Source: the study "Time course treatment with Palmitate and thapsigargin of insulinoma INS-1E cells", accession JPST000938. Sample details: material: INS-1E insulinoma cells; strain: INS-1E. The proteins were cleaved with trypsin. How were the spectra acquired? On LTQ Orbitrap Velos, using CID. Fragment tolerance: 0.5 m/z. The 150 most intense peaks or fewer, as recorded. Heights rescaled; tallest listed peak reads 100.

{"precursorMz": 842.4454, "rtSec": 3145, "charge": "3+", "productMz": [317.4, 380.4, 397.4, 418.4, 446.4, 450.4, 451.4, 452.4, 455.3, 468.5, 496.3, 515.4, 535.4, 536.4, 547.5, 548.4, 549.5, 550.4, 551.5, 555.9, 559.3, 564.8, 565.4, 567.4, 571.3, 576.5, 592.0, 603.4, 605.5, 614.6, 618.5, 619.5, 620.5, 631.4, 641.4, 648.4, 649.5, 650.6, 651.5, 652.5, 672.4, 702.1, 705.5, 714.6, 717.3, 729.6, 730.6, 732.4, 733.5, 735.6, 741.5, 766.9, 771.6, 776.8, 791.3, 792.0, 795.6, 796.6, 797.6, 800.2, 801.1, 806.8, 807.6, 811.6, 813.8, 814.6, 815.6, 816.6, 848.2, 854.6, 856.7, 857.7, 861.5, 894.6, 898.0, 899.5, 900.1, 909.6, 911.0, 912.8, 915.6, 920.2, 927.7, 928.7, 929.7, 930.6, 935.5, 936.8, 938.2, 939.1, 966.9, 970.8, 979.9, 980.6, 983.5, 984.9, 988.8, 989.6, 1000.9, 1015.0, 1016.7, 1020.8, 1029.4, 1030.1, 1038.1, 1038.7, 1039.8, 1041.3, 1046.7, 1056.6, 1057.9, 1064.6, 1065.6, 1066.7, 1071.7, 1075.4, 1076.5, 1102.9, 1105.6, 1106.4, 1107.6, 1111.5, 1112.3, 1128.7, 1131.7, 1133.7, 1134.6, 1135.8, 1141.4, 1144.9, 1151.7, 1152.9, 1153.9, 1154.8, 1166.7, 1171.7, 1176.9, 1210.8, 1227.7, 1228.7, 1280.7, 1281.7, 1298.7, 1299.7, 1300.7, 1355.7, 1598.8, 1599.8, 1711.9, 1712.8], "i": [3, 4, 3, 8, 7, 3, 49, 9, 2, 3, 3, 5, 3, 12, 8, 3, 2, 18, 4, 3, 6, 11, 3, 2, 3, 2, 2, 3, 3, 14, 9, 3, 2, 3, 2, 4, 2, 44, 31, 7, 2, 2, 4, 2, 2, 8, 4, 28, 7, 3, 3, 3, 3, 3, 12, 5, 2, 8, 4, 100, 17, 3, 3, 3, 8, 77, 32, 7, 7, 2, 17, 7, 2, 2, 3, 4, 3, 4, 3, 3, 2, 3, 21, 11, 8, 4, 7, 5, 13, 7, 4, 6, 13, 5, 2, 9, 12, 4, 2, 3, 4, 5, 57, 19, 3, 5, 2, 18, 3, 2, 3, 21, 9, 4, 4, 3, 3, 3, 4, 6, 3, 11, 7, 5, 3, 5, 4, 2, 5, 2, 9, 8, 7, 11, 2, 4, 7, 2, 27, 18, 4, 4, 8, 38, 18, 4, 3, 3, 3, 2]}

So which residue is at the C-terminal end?
Lysine, written K.

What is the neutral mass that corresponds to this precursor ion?
With 1.00728 as the proton mass, (m/z − 1.00728) × 3 = 2524.314 Da.

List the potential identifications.
[+304.2054]-LEASETESFGNEIYTVK[+304.2054]
Estimated probability: 99%
Runners-up: n/a

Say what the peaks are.
418.4 b1
451.4 y1
452.4 y1 isotope
547.5 b2
548.4 b2 isotope
550.4 y2
551.5 y2 isotope
614.6 y8^2+
618.5 b3
619.5 b3 isotope
651.5 y3
652.5 y3 isotope
705.5 b4
800.2 b12^2+
814.6 y4
815.6 y4 isotope
856.7 b13^2+
909.6 y5-H2O
927.7 y5
928.7 y5 isotope
935.5 b6
938.2 b14^2+
988.8 b15^2+
1029.4 b16-H2O^2+
1056.6 y6
1064.6 b7
1065.6 b7 isotope
1151.7 b8
1227.7 y8
1228.7 y8 isotope
1298.7 b9
1355.7 b10
1598.8 b12
1599.8 b12 isotope
1711.9 b13
1712.8 b13 isotope

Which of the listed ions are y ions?
y1, y2, y3, y4, y5, y6 and y8.

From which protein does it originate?
mRNA cap guanine-N(7) methyltransferase (Rnmt, Q5U2U7, Rattus norvegicus), residues 313 to 329.